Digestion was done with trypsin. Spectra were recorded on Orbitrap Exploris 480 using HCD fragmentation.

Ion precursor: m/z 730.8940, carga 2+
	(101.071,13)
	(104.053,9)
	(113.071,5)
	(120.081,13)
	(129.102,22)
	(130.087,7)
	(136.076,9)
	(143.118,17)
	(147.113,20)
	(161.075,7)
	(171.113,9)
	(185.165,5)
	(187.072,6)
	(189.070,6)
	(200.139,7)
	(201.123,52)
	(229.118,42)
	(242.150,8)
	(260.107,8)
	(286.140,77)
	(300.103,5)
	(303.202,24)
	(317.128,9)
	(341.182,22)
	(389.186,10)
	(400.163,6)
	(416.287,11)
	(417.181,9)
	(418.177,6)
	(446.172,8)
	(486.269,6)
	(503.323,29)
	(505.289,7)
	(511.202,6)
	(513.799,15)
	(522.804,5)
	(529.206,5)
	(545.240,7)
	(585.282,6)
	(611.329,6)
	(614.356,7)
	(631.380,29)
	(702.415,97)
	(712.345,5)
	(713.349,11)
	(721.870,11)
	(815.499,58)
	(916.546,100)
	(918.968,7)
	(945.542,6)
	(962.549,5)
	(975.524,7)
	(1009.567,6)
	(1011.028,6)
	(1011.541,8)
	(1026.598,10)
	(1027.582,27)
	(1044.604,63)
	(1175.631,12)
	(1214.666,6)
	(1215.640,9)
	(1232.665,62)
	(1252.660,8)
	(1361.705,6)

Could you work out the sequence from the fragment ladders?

Given a precursor m/z of 730.8940 and a charge of 2+, the neutral mass equals 1459.773 Da.

From a start of water plus a proton (19.018), the y ions read from the C-terminal end:
y1 147.113: +128.095 = K
y 303.202: +156.089 = possibly R, or G + V (order not shown)
y 416.287: +113.085 = L/I
y 503.323: +87.036 = S
y 631.380: +128.057 = Q
y 702.415: +71.035 = A
y 815.499: +113.084 = L/I
y 916.546: +101.047 = T
y 1044.604: +128.058 = Q
y 1232.665: +188.061 = possibly G + M, or S + T (order not shown)
y 1361.705: +129.040 = E
Gap from the last y ion to MH+: 99.08 = V

b series, reading in from the N-terminus, initial value a proton (1.007):
b2 229.118: +228.111 = possibly D + L/I, or E + V, or M + P (order not shown)
b3 286.140: +57.022 = G
b4 417.181: +131.041 = M
b5 545.240: +128.059 = Q

Partial sequence: VEGMQTLAQSL[156.089]K. L = Leu or Ile.

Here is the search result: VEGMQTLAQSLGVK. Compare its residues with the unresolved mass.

156.089 Da is GV, whose residues add up to 156.090.
Calculated mass 1459.770 Da; observed 1459.773 Da.

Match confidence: 0.99
Peak assignments: Imm-Q at 101.071, Imm-M at 104.053, y1-H2O at 129.102, y1-NH3 at 130.087, int LG-CO at 143.118, y1 at 147.113, int GM-CO at 161.075, int LG at 171.113, int EG at 187.072, int GM at 189.070, a2 at 201.123, b2 at 229.118, int MQ at 260.107, b3 at 286.140, y3 at 303.202, int GMQ at 317.128, a4 at 389.186, y4 at 416.287, b4 at 417.181, int GMQT at 418.177, int EGMQ at 446.172, y5 at 503.323, y10-H2O²⁺ at 513.799, y10²⁺ at 522.804, b5 at 545.240, y6-NH3 at 614.356, y6 at 631.380, y7 at 702.415, y8 at 815.499, y9 at 916.546, y10-H2O at 1026.598, y10-NH3 at 1027.582, y10 at 1044.604, y12-H2O at 1214.666, y12-NH3 at 1215.640, y12 at 1232.665, y13 at 1361.705